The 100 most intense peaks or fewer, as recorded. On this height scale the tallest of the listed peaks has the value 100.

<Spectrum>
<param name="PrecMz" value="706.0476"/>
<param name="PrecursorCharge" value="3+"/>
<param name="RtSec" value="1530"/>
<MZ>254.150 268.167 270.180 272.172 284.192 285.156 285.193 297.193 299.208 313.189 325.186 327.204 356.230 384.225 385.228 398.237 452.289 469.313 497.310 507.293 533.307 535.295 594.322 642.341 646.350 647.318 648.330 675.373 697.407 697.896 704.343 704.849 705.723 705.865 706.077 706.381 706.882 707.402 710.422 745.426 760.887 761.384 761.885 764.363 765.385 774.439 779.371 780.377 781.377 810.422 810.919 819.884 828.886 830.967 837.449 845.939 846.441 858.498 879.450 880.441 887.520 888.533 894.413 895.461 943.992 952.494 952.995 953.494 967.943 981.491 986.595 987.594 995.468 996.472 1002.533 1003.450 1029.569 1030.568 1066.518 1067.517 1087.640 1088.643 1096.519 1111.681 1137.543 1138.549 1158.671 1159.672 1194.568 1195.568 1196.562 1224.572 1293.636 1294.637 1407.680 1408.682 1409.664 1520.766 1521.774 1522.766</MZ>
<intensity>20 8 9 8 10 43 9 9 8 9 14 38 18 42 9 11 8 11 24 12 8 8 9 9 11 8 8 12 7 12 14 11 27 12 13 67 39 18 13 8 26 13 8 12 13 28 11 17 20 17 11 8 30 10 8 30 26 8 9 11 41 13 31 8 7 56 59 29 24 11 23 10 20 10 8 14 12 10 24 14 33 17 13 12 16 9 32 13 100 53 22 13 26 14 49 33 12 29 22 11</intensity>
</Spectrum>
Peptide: LVGGVAVINVGAATETEMKEK
P(correct): 99%
PTMs: none
Formula: C91H158N24O31S
Calculated monoisotopic mass: 2115.1246 Da
Bond coverage: 15 of 20
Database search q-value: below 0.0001
Labelled peaks: 1194.568 is y11+; 952.995 is y19++ 13C; 952.494 is y19++; 1195.568 is y11+ 13C; 1407.680 is y13+; 285.156 is internal-GGVA; 384.225 is internal-INVG; 327.204 is b4+; 1408.682 is y13+ 13C; 894.413 is y7+; 845.939 is y16++; 953.494 is y19++ 13C2; 1520.766 is y14+; 1293.636 is y12+; 760.887 is y14++; 846.441 is y16++ 13C; 1066.518 is y9+; 497.310 is b6+; 1196.562 is y11+ 13C2; 1521.774 is y14+ 13C; 995.468 is y8+; 810.422 is y15++; 1137.543 is y10+; 1294.637 is y12+ 13C; 1067.517 is y9+ 13C; 704.343 is y13++; 761.384 is y14++ 13C; 765.385 is y6+; 810.919 is y15++ 13C; 469.313 is a6+; 1522.766 is y14+ 13C2; 398.237 is internal-AVIN; 704.849 is y13++ 13C; 996.472 is y8+ 13C; 313.189 is internal-VGGV; 1138.549 is y10+ 13C; 385.228 is internal-INVG 13C; 270.180 is b3+; 647.318 is y12++; 299.208 is a4+; 761.885 is y14++ 13C2; 895.461 is y17++; 535.295 is y4+; 943.992 is y19-NH3++

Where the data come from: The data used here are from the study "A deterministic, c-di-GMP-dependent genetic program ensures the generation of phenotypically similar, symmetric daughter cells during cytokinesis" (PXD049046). The analysed material came from Myxococcus xanthus. Digestion of the proteins employed trypsin. Which instrument and fragmentation? Orbitrap Exploris 480 and HCD.